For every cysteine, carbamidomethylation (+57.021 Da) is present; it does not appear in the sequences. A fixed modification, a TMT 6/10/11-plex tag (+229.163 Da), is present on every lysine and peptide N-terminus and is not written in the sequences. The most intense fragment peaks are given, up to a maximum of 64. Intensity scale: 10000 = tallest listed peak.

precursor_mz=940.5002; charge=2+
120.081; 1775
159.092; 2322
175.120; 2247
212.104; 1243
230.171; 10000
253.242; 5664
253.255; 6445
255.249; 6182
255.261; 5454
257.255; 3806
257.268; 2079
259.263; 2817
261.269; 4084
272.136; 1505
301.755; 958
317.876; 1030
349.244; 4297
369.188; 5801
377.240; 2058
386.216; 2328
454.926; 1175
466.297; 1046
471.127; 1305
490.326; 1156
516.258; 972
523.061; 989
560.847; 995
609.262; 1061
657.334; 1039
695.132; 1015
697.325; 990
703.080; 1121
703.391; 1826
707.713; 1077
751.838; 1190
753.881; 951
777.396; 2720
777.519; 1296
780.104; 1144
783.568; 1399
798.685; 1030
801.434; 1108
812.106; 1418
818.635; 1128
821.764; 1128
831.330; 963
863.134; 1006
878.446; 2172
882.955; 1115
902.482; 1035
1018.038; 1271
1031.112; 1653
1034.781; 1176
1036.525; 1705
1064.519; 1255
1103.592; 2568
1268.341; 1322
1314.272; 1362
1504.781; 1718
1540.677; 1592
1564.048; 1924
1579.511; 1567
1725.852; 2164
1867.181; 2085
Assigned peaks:
- 120.081: immonium F
- 159.092: immonium W
- 175.120: y1
- 230.171: whole tag
- 272.136: y2-NH3
- 349.244: a1
- 369.188: y3-NH3
- 377.240: b1
- 386.216: y3
- 490.326: b2
- 516.258: y4-NH3
- 703.391: y6
- 777.396: b5
- 878.446: b6
- 1064.519: b7
- 1103.592: y9
Possible identities: {"FLGDDTWIGLFPNR": 0.99}
Modifications: only the fixed ones; Elemental formula: C86[13C]4H131N20[15N]O23; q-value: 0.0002; Measured neutral mass: 1878.986 Da; Residues whose order the peaks leave open: G3-D5, G9-F11, P12-N13

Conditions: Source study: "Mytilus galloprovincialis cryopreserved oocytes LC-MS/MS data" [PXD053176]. The sample was prepared from Mytilus galloprovincialis. Conditions of this sample: material: oocytes; multiplexed conditions: seawater control, DMSO 1.5 M, ethylene glycol 1.5 M, each cryoprotectant with flash freezing or monitored slow freezing; fraction: 7. The digesting enzyme was trypsin. What were the spectra measured on? LTQ Orbitrap Elite.